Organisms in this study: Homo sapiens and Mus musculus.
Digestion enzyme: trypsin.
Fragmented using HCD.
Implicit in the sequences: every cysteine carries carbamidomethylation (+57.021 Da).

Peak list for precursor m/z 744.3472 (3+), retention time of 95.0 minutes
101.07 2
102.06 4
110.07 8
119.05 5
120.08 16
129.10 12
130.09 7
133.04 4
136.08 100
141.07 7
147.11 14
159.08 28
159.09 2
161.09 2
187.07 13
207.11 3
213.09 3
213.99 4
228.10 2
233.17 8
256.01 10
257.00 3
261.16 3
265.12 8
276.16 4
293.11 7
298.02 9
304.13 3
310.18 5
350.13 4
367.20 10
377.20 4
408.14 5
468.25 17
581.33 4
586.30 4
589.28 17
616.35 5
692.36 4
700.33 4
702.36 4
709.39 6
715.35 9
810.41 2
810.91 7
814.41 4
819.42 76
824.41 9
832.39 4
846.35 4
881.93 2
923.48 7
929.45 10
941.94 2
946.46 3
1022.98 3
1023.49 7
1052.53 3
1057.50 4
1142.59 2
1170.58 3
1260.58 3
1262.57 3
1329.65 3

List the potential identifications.
DAYEDPRFNAEVDQITGYK
ID confidence: 99%

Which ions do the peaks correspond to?
  101.07 imm Q
  102.06 imm E
  120.08 imm F
  129.10 y1-H2O
  130.09 y1-NH3
  136.08 imm Y
  147.11 y1
  159.08 a2
  187.07 b2
  213.09 internal-DP
  265.12 internal-YE-CO
  293.11 internal-YE
  310.18 y2
  350.13 b3
  367.20 y3
  408.14 internal-YED
  468.25 y4
  581.33 y5
  692.36 y6-NH3
  709.39 y6
  715.35 internal-PRFNAE
  810.41 y14-H2O^2
  810.91 y14-NH3^2
  819.42 y14^2
  824.41 y7
  923.48 y8
  1022.98 y17^2
  1052.53 y9